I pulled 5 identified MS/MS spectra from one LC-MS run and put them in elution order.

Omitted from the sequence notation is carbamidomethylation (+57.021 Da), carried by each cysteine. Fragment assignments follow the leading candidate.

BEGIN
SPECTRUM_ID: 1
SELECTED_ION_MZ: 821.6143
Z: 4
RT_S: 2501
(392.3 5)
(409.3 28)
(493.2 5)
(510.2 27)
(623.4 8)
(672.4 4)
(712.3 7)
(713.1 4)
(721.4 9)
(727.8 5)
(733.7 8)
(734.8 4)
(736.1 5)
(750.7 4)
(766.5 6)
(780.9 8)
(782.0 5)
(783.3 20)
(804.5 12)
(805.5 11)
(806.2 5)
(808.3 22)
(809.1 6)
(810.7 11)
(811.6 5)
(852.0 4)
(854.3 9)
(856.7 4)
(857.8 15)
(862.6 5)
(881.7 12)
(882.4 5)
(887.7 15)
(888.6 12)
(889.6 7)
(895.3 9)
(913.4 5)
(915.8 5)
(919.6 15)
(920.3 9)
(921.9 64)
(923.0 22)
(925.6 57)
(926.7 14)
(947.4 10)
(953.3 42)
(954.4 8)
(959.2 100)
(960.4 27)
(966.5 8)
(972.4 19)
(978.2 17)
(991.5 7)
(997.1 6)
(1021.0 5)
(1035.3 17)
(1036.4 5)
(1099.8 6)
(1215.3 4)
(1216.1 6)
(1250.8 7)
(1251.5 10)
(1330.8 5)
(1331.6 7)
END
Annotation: 409.3 y4 | 510.2 y5 +T | 623.4 y6 +I | 783.3 y7 +C | 854.3 y8 +A | 925.6 y9 +A | 721.4 y14^2+ | 672.4 b12^2+ | 857.8 b15^2+ +QNE | 921.9 b16^2+ +Q | 1021.0 b18^2+ +PT | 1251.5 b23^2+ | 959.2 b26^3+ +CIT | 978.2 b27^3+ +G | 493.2 y5-17 | 766.5 y7-17 | 953.3 b26-18^3+ | 1035.3 b29^3+ or y19^2+ | 926.7 y9 isotope
First choice: AADAHVDAHYYEQNEQPTGTCAACITGGNR[+6.0201] - 99%
Modifications: a heavy SILAC label on R30
Chemical formula: C128[13C]6H201N43O50S2
Explained intensity: 54%
Bonds covered: 11 of 29
Observed mass: 3282.428 Da

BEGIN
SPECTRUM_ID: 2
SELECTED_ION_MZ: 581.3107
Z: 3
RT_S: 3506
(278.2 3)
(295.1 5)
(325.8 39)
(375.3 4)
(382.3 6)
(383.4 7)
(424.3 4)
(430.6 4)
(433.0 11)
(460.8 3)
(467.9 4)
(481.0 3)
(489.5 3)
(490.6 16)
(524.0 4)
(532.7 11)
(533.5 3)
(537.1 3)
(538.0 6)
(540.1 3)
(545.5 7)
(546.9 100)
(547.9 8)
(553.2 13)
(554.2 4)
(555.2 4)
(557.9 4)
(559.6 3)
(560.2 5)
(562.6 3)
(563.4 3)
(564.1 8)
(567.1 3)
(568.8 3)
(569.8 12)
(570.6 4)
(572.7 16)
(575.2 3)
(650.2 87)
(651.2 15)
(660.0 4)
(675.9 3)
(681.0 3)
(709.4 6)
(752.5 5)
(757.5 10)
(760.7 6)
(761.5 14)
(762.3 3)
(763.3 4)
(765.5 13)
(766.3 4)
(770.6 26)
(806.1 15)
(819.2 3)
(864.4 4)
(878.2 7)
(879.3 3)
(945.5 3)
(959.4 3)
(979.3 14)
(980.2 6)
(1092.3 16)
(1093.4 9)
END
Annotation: 295.1 y2 +NR[+6.0201] | 553.2 y4 +EE | 650.2 y5 +P | 325.8 y5^2+ | 763.3 y6 +L | 878.2 y7 +D | 567.1 y10^2+ +GVV | 770.6 y13^2+ +FR[+6.0201]P | 806.1 y14^2+ +A | 765.5 b7 | 864.4 b8 +V | 433.0 b8^2+ | 979.3 b9 +D | 490.6 b9^2+ | 1092.3 b10 +L | 546.9 b10^2+ | 761.5 y13-18^2+ | 554.2 y4 isotope | 651.2 y5 isotope | 766.3 b7 isotope | 879.3 y7 isotope | 980.2 b9 isotope | 1093.4 b10 isotope
First choice: MAFR[+6.0201]PGVVDLPEENR[+6.0201] - 99%
Modifications: a heavy SILAC label on R4 and a heavy SILAC label on R15
Chemical formula: C63[13C]12H120N22O23S
Explained intensity: 68%
Bonds covered: 9 of 14
Observed mass: 1740.910 Da

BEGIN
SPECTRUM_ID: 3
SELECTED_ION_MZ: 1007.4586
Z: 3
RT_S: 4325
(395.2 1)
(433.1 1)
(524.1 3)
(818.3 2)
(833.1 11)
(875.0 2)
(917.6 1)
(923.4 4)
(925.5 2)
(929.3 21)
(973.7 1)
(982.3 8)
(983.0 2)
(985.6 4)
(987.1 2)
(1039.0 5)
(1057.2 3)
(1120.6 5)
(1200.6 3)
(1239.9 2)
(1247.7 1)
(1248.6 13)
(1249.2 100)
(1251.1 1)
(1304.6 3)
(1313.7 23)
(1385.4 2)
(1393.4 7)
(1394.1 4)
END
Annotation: 925.5 y15^2+ | 982.3 y16^2+ +N | 1039.0 y17^2+ +I | 1120.6 y18^2+ +Y | 1249.2 y20^2+ +PC | 833.1 y20^3+ | 1313.7 y21^2+ +E | 1393.4 y22^2+ +C | 929.3 y22^3+ | 524.1 b4 | 1057.2 b8 | 1385.4 b11 +NTL | 1239.9 y20-18^2+ | 1304.6 y21-18^2+
First choice: AYCEPCYINTLEQCSVCSK[+6.0201]PIMER[+6.0201] - 90%
Modifications: a heavy SILAC label on K19 and a heavy SILAC label on R24
Chemical formula: C113[13C]12H198N34O42S5
Explained intensity: 82%
Bonds covered: 8 of 23
Observed mass: 3019.354 Da

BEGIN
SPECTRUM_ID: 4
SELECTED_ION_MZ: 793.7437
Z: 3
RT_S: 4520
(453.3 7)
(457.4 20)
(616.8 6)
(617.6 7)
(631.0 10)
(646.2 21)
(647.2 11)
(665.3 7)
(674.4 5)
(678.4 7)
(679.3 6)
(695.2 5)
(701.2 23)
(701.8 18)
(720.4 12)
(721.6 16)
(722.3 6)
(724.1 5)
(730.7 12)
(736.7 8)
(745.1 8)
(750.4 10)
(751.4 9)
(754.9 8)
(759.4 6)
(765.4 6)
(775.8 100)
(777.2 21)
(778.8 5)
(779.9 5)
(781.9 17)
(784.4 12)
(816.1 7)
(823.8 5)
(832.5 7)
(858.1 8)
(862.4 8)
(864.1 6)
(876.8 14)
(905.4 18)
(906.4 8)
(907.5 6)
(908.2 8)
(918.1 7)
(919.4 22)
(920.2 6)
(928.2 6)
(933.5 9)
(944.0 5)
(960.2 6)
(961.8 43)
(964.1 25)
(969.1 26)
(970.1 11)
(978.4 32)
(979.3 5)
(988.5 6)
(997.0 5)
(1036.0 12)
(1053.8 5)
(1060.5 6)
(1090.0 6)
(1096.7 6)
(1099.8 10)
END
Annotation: 457.4 y3 +FER[+6.0201] | 862.4 y6 +EYL | 919.4 y7 +G | 701.2 y12^2+ | 765.4 y14^2+ +GA | 964.1 y18^2+ | 453.3 b5 | 978.4 b11 | 631.0 b14^2+ +PQG | 674.4 b15^2+ +S | 759.4 b17^2+ +LG | 905.4 b19^2+ +EY | 961.8 b20^2+ +L | 1036.0 b21^2+ +F | 832.5 b9-18 | 750.4 b17-18^2+ | 979.3 b11 isotope
First choice: VAGPQPAQTGAPQGSLGEYLFER[+6.0201] - 90%
Modifications: a heavy SILAC label on R23
Chemical formula: C99[13C]6H161N29O34
Explained intensity: 34%
Bonds covered: 10 of 22
Observed mass: 2378.209 Da

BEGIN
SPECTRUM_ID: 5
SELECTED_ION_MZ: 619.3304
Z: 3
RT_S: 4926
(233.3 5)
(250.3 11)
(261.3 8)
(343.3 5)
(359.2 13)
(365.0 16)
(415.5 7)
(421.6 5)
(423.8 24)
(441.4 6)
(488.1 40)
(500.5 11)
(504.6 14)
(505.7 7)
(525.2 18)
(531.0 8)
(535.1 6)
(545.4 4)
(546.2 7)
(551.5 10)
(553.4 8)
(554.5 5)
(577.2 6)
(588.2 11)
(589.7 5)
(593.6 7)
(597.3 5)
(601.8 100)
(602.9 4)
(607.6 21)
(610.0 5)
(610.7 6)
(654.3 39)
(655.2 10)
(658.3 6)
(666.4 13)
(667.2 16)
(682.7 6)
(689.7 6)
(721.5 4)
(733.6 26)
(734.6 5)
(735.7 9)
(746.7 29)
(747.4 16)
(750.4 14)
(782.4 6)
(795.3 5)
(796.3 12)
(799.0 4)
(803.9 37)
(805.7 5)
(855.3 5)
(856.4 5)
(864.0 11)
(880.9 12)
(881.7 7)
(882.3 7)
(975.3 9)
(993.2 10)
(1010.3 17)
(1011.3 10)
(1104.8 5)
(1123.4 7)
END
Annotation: 250.3 y2 +PK[+6.0201] | 365.0 y3 +D | 525.2 y4 +C | 654.3 y5 +E | 441.4 y7^2+ +NL | 1010.3 y8 +E | 1123.4 y9 +I | 733.6 b7 | 423.8 b8^2+ +I | 975.3 b9 +E | 488.1 b9^2+ | 545.4 b10^2+ +N | 601.8 b11^2+ +L | 666.4 b12^2+ +E | 746.7 b13^2+ +C | 803.9 b14^2+ +D | 750.4 y6-17 | 655.2 y5 isotope | 734.6 b7 isotope | 1011.3 y8 isotope
First choice: AHLLAQVIENLECDPK[+6.0201] - 99%
Modifications: a heavy SILAC label on K16
Chemical formula: C74[13C]6H132N22O26S
Explained intensity: 56%
Bonds covered: 8 of 15
Observed mass: 1854.969 Da

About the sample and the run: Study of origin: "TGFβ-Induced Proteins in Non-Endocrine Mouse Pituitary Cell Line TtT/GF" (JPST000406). Source species: Mus musculus. Sample details: strain: TtT/GF; material: cultured cells; silac mix: vehicle (light) and SB431542 TGFβ receptor I inhibitor (heavy); fraction: fraction 5. Cleavage enzyme: trypsin. Instrument | LTQ Orbitrap. Expect fragment mass errors of up to 0.5 m/z.